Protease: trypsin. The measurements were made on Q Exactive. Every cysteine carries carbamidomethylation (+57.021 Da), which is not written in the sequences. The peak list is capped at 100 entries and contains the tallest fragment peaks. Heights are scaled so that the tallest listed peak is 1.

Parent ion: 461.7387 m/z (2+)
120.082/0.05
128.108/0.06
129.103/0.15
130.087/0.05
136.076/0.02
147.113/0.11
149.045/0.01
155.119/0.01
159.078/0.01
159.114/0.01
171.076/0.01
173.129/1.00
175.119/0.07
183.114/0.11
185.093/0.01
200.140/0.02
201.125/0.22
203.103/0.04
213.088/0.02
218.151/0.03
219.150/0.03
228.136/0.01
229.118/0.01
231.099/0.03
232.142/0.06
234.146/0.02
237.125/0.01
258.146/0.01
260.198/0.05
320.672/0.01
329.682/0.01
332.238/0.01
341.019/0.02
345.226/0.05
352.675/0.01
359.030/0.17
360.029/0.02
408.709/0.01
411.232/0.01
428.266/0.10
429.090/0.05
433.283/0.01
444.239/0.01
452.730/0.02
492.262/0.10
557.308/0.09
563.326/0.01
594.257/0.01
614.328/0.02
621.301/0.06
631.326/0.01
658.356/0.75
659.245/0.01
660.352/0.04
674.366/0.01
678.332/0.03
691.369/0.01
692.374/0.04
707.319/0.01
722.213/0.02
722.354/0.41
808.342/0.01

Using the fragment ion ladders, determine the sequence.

The precursor at m/z 461.7387, charge 2+, has a neutral mass of 921.463 Da.

y series, C-terminal end first, starting from the mass of water plus a proton (19.018):
y1 175.119: +156.101 = R
y2 232.142: +57.023 = G
y3 345.226: +113.084 = L/I
y4 492.262: +147.036 = M(+15.99)
y5 621.301: +129.039 = E
y6 722.354: +101.053 = T
MH+ minus the last y ion: 200.12 = perhaps L/I + S, or T + V (order unknown)

That gives [gap 200.12]TEM(ox)LGR; these steps do not settle the rest. Read L as L or I.

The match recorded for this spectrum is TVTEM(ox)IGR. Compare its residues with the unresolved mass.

The gap of 200.12 is TV, calculated 200.116.
The whole peptide comes to 921.459 Da, against 921.463 measured.

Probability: 99%
Assigned peaks: y1 (175.119), y2 (232.142), y3 (345.226), y4 (492.262), y5 (621.301), y6 (722.354), b2 (201.125), y4-CH4SO (428.266), y5-CH4SO (557.308), y6-CH4SO (658.356), y6-H2O++ (352.675), b2-H2O (183.114), a2 (173.129), prec-H2O++ (452.730), int(TE-CO) (203.103), int(TE-H2O) (213.088), int(TE) (231.099)